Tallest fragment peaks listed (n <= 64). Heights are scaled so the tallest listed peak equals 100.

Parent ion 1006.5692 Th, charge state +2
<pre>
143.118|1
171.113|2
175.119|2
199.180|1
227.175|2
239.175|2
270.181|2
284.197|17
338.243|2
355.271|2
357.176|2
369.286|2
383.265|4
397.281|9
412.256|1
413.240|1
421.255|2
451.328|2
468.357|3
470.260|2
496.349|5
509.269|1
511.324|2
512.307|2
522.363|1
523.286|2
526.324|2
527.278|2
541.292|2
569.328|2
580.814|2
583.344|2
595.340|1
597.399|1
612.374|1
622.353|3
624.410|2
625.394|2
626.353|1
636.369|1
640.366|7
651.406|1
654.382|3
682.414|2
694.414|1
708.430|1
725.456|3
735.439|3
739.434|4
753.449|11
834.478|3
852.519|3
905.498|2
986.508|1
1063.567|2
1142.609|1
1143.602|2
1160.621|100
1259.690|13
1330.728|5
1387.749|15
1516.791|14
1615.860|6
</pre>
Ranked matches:
#1 GLLLVEGAVPGTAGGWIFVR	0.99
PTMs: none
Formula: C95H150N24O24
Monoisotopic mass: 2011.1255 Da
Precursor mass error: -0.8 ppm
Explained intensity: 78%
Observed mass: 2011.124 Da
Order taken from the database: G1-L2, G11-T12, A13-I17, F18-V19
Fragment ions:
143.118 a2
171.113 b2
175.119 y1
199.180 internal-LL-CO
227.175 internal-LL
284.197 b3
357.176 internal-VEGA
369.286 a4
397.281 b4
421.255 y3
468.357 a5
496.349 b5
523.286 y10-H2O++
580.814 y11++
597.399 a6
625.394 b6
682.414 b7
725.456 a8
735.439 b8-H2O
753.449 b8
852.519 b9
905.498 y8
1063.567 y10
1142.609 y11-H2O
1143.602 y11-NH3
1160.621 y11
1259.690 y12
1330.728 y13
1387.749 y14
1516.791 y15
1615.860 y16

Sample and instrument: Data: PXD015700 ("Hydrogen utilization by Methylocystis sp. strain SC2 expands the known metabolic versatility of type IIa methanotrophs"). Species sampled: Methylocystis hydrogenophila. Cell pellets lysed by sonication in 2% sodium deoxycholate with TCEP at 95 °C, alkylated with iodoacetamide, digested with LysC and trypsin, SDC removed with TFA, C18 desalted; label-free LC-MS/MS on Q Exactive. Sample details: strain: SC2; material: cells. Cleavage enzyme: trypsin. Measured on Q Exactive.